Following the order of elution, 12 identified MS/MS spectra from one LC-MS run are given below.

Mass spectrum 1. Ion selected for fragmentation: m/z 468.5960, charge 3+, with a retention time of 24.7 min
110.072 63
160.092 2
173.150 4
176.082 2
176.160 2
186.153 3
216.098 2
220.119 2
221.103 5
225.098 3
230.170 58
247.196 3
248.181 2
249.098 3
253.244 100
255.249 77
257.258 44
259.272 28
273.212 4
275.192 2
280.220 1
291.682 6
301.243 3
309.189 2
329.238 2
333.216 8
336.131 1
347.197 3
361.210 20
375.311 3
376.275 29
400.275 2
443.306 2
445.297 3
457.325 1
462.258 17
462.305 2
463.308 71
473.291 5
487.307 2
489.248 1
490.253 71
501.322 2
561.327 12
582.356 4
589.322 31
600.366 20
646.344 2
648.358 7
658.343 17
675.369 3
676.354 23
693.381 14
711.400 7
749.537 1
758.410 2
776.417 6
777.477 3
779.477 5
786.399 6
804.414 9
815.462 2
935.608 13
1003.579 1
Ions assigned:
376.28 y1
463.31 y2
600.37 y3
815.46 y5
361.21 b1
490.25 b2
589.32 b3
676.35 b4
804.41 b5
445.30 y2-H2O
582.36 y3-H2O
291.68 y3-H2O++
711.40 y4-NH3
658.34 b4-H2O
786.40 b5-H2O
333.22 a1
462.26 a2
561.33 a3
648.36 a4
776.42 a5
216.10 int(SQ)
225.10 int(HS)
110.07 imm(H)
230.17 tag ion
ID: (tmt)-MEVSQHSK(tmt) (prob. 0.99)
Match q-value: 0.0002

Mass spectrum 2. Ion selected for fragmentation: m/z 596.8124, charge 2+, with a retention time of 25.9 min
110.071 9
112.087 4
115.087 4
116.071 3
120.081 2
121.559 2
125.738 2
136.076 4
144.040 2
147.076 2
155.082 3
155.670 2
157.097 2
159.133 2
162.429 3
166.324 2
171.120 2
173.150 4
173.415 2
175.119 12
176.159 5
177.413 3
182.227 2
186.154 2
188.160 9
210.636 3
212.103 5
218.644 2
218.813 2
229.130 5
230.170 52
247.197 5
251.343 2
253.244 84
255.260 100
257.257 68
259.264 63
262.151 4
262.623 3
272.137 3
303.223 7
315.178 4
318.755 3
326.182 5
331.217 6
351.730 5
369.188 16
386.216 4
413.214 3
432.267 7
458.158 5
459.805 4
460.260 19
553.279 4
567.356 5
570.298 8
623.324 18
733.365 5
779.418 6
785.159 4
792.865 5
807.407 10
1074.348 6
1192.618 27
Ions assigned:
175.12 y1
386.22 y4
570.30 y6
733.37 y7
331.22 b1
460.26 b2
623.32 b3
807.41 b5
272.14 y3-NH3
369.19 y4-NH3
553.28 y6-NH3
303.22 a1
432.27 a2
779.42 a5
1192.62 precursor
112.09 imm(R-NH3)
136.08 imm(Y)
230.17 tag ion
ID: (tmt)-TEYPSPGGR (prob. 0.99)
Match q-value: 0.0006
From protein: Low-temperature-induced 65 kDa protein (KIW84_012911, A0A9D5BIT4)

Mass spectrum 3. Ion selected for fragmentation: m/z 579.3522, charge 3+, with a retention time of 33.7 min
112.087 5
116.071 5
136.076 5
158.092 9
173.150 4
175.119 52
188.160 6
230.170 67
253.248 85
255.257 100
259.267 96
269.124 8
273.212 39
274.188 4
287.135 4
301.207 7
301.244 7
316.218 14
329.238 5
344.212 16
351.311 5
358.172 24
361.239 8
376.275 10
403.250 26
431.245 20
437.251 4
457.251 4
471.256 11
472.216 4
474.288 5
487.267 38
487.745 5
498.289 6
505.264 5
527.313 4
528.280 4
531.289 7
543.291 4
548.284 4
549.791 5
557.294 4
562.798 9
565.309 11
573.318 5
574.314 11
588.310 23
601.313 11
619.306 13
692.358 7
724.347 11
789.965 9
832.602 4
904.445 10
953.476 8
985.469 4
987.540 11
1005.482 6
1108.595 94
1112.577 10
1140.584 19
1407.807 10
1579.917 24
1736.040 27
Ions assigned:
376.28 y1
832.60 y3
1407.81 y8
329.24 b1
904.45 b6
301.24 a1
1736.04 precursor
230.17 tag ion
ID: (tmt)-VTESEEVK(tmt)K(tmt) (prob. 0.90)
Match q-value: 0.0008
From protein: Low-temperature-induced 65 kDa protein (KIW84_012911, A0A9D5BIT4)

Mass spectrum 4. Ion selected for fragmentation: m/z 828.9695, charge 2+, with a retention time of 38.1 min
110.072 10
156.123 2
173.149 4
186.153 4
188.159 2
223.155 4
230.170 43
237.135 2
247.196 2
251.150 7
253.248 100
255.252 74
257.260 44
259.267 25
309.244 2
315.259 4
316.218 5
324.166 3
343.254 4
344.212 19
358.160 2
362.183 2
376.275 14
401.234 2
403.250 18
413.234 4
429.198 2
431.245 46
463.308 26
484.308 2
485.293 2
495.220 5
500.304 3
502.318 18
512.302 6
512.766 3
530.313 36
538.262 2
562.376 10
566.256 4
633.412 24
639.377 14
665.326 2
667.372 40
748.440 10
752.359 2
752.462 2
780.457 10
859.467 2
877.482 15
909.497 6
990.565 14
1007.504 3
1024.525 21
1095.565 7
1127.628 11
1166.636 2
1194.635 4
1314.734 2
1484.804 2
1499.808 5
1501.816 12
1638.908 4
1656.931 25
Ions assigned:
376.28 y1
463.31 y2
562.38 y3
633.41 y4
748.44 y5
877.48 y6
990.57 y7
1127.63 y8
344.21 b1
431.25 b2
530.31 b3
667.37 b4
780.46 b5
909.50 b6
1024.53 b7
512.77 b7++
1095.57 b8
1194.64 b9
859.47 y6-H2O
413.23 b2-H2O
512.30 b3-H2O
1007.50 b7-NH3
316.22 a1
403.25 a2
502.32 a3
639.38 a4
752.46 a5
1166.64 a9
1656.93 precursor
223.16 int(HL-CO)
237.14 int(VH)
251.15 int(HL)
324.17 int(SVH)
358.16 int(LED)
429.20 int(LEDA)
495.22 int(HLED)
110.07 imm(H)
230.17 tag ion
ID: (tmt)-NSVHLEDAVSK(tmt) (prob. 0.99)
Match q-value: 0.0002
From protein: Annexin (KIW84_056064, A0A9D4WX61)

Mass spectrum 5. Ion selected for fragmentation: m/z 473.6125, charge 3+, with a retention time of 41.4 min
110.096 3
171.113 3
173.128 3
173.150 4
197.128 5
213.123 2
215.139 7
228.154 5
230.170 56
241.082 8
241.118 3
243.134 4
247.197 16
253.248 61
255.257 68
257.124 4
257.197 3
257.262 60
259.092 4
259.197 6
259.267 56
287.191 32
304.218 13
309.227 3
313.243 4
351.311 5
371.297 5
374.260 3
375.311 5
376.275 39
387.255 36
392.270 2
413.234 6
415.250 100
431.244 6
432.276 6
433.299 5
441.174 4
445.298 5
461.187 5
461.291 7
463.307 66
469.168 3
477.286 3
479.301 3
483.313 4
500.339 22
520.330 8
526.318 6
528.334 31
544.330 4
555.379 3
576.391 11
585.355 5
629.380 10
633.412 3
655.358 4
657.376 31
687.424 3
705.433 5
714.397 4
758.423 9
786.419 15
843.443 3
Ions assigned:
376.28 y1
463.31 y2
576.39 y3
705.43 y4
287.19 b1
528.33 b4
585.36 b5
714.40 b6
843.44 b7
445.30 y2-H2O
687.42 y4-H2O
259.20 a1
500.34 a4
230.17 tag ion
ID: (tmt)-GAIGGEELSK(tmt) (prob. 0.95)
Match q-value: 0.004
From protein: Kinesin-like protein (KIW84_074185, A0A9D4VRJ6)

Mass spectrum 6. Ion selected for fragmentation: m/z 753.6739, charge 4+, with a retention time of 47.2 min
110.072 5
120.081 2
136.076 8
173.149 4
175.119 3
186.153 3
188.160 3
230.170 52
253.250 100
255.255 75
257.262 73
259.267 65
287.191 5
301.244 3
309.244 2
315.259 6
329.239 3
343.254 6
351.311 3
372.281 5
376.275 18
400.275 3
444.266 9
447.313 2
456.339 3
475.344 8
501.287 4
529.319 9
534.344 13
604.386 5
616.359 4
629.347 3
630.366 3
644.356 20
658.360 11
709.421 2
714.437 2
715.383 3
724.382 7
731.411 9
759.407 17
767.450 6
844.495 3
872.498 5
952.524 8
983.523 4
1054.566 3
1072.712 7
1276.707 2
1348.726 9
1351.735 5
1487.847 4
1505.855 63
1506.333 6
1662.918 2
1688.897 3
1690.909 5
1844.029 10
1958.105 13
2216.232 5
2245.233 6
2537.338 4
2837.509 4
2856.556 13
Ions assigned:
376.28 y1
475.34 y2
604.39 y3
767.45 y4
983.52 y6
1054.57 y7
329.24 b1
444.27 b2
629.35 b4
1958.11 b11
2245.23 b14
2537.34 b16
301.24 a1
1506.33 precursor++
136.08 imm(Y)
230.17 tag ion
ID: (tmt)-VDANEEK(tmt)NK(tmt)ELASEYEVK(tmt) (prob. 0.90)
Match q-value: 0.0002
From protein: Protein disulfide-isomerase (KIW84_052612, A0A9D4WP68)

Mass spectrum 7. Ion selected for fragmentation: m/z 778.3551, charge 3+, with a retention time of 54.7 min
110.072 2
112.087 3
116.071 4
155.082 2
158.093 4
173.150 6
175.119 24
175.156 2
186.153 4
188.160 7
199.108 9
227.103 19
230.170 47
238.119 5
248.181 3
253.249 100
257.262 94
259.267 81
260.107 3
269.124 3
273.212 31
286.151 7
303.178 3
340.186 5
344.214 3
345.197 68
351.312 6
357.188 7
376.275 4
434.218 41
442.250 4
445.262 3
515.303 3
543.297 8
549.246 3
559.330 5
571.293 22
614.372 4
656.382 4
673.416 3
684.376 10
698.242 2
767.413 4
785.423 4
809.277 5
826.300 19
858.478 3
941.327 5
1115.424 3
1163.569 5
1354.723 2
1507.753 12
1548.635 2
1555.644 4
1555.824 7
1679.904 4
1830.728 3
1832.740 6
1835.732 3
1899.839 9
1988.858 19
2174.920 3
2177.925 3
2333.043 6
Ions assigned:
175.12 y1
303.18 y2
434.22 y3
549.25 y4
698.24 y5
826.30 y6
941.33 y7
1548.64 y10
1988.86 y14
345.20 b1
442.25 b2
571.29 b3
684.38 b4
785.42 b5
1507.75 b9
1899.84 b12
158.09 y1-NH3
286.15 y2-NH3
809.28 y6-NH3
767.41 b5-H2O
543.30 a3
656.38 a4
2333.04 precursor
340.19 int(PEL)
112.09 imm(R-NH3)
230.17 tag ion
ID: [+229.1629]-DPELTTC[+45.9877]K[+229.1629]DQC[+45.9877]DMQR (prob. 0.90)
From protein: p54 protein (p54, O49927)

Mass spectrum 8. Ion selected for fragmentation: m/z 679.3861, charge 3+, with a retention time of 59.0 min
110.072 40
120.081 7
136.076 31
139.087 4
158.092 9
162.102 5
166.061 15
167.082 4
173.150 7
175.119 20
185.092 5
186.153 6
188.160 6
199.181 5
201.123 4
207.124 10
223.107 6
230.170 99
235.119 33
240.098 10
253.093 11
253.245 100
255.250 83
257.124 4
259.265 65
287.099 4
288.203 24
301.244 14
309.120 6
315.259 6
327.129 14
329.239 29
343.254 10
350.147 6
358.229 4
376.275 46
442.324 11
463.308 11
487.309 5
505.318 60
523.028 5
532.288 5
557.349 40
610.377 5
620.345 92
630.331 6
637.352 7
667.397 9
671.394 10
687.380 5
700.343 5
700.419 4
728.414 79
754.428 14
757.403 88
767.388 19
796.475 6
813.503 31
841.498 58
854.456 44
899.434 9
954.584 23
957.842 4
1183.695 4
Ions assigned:
376.28 y1
505.32 y2
620.35 y3
757.40 y4
854.46 y5
329.24 b1
442.32 b2
557.35 b3
671.39 b4
728.41 b5
841.50 b6
954.58 b7
487.31 y2-H2O
301.24 a1
700.42 a5
813.50 a6
207.12 int(PH-CO)
235.12 int(PH)
253.09 int(HD)
287.10 int(DNG)
350.15 int(DPH)
110.07 imm(H)
230.17 tag ion
ID: (tmt)-VLDNGLLIDPHDEK(tmt) (prob. 0.99)
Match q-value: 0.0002
From protein: Sucrose-phosphate synthase (KIW84_041248, A0A9D4X7K4)

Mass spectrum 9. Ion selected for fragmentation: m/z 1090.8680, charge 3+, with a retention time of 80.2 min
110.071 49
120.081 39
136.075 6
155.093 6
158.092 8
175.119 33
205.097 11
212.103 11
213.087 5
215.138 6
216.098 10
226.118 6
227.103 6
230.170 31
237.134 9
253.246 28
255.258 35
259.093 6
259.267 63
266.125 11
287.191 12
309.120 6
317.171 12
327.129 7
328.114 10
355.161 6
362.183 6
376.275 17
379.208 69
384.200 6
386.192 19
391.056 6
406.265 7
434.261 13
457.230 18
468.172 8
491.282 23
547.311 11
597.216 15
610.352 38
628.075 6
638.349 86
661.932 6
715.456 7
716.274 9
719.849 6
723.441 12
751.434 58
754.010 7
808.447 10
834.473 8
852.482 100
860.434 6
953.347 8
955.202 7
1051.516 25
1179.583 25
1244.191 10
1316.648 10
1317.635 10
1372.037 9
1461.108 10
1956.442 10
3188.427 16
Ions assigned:
175.12 y1
379.21 y3
1051.52 y9
287.19 b1
434.26 b2
491.28 b3
638.35 b4
751.43 b5
852.48 b6
1179.58 b9
158.09 y1-NH3
362.18 y3-NH3
834.47 b6-H2O
406.27 a2
610.35 a4
723.44 a5
205.10 int(FG)
213.09 int(PD)
215.14 int(IT)
216.10 int(QS)
237.13 int(VH)
259.09 int(EE)
266.13 int(HQ)
328.11 int(PDD)
384.20 int(FVH)
110.07 imm(H)
120.08 imm(F)
230.17 tag ion
ID: (tmt)-GFGFITPDDGTEELFVHQSQIQTDGFR (prob. 0.90)
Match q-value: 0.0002
From protein: Uncharacterized protein (KIW84_073946, A0A9D4VQJ5)

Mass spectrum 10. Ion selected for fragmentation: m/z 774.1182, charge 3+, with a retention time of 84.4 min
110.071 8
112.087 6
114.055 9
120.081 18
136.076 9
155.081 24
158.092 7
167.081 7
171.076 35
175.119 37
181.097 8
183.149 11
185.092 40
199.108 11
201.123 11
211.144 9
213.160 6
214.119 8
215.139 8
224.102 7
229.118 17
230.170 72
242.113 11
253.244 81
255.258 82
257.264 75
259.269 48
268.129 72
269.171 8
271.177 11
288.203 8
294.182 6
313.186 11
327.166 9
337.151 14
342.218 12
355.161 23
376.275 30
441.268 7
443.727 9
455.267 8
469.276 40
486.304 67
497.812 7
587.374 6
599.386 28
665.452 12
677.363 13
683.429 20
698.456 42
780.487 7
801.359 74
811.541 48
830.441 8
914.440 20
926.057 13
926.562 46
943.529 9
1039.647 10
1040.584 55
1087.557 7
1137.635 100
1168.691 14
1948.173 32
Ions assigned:
175.12 y1
288.20 y2
486.30 y4
599.39 y5
698.46 y6
811.54 y7
926.56 y8
1039.65 y9
1168.69 y10
926.06 y14++
1948.17 y15
158.09 y1-NH3
271.18 y2-NH3
469.28 y4-NH3
455.27 y8-NH3++
268.13 b3-H2O
355.16 b4-H2O
327.17 int(AASP)
441.27 int(LDIV)
665.45 int(PPLK(tmt))
683.43 int(PLK(tmt)D)
112.09 imm(R-NH3)
230.17 tag ion
ID: (ac)-TAASPPLK(tmt)DELDIVIPTIR (prob. 0.99)
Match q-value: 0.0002
From protein: UDP-arabinopyranose mutase (KIW84_011670, A0A9D5BFI9)

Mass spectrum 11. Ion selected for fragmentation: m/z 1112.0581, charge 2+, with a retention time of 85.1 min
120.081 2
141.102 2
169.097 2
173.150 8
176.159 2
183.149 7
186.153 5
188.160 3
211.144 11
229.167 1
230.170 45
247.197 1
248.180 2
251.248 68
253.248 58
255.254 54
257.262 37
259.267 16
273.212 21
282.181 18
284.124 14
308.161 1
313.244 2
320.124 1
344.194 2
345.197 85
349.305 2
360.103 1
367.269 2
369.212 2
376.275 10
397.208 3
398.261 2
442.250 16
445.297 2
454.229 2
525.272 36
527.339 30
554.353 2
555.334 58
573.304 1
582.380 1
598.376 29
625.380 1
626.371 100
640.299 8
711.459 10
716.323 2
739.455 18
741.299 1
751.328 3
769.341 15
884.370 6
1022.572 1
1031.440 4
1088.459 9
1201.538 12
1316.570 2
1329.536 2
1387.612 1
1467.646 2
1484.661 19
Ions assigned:
376.28 y1
525.27 y2
640.30 y3
769.34 y4
884.37 y5
1031.44 y6
1088.46 y7
1201.54 y8
1316.57 y9
1387.61 y10
1484.66 y11
345.20 b1
442.25 b2
555.33 b3
626.37 b4
739.46 b5
1022.57 b8
751.33 y4-H2O
1467.65 y11-NH3
527.34 a3
598.38 a4
711.46 a5
141.10 int(PA-CO)
169.10 int(PA)
183.15 int(PL-CO)
211.14 int(PL)
282.18 int(PLA)
284.12 int(PAD)
320.12 int(GFD)
360.10 int(DED)
397.21 int(IPAD)
454.23 int(PADLG)
120.08 imm(F)
230.17 tag ion
ID: [+229.1629]-DPLAIPADLGFDEDC[+45.9877]K[+229.1629] (prob. 0.90)
From protein: NADPH-dependent aldehyde reductase 1 (KIW84_030484, A0A9D4XPH4)

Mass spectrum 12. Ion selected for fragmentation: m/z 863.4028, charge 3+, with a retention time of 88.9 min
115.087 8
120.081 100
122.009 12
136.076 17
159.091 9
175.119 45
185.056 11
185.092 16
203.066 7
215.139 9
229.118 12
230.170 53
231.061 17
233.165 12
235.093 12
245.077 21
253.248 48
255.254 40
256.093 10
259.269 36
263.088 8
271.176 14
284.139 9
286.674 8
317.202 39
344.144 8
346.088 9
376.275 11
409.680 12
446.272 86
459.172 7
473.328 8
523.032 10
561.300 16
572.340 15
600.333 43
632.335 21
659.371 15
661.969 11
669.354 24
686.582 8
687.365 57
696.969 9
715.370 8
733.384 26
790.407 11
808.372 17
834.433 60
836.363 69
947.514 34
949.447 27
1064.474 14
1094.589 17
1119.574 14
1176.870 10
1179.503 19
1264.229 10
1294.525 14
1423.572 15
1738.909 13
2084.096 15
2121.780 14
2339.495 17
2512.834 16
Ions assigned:
175.12 y1
446.27 y4
561.30 y5
632.34 y6
733.38 y7
834.43 y8
947.51 y9
1094.59 y10
317.20 b1
600.33 b3
687.37 b4
836.36 b5
949.45 b6
1064.47 b7
1179.50 b8
1294.53 b9
1423.57 b10
271.18 y2-NH3
715.37 y7-H2O
669.35 b4-H2O
572.34 a3
659.37 a4
808.37 a5
185.06 int(DS-H2O)
203.07 int(DS)
215.14 int(LT)
229.12 int(LD)
231.06 int(DD)
235.09 int(C[+45.9877]L-CO)
245.08 int(DE)
263.09 int(C[+45.9877]L)
284.14 int(PW)
344.14 int(LDD)
346.09 int(DDD)
459.17 int(LDDD)
120.08 imm(F)
159.09 imm(W)
230.17 tag ion
ID: [+229.1629]-SPWSC[+45.9877]LDDDEAFLTTADSAIR (prob. 0.90)
From protein: Nudix hydrolase 3 (KIW84_040839, A0A9D4X8K8)

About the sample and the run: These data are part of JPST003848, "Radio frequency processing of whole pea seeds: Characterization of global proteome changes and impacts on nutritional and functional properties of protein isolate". The sample analysed here came from Lathyrus oleraceus subsp. oleraceus. Experimental condition: material: seed protein isolate. Proteins were digested with trypsin. Mass spectrometer used: Q Exactive.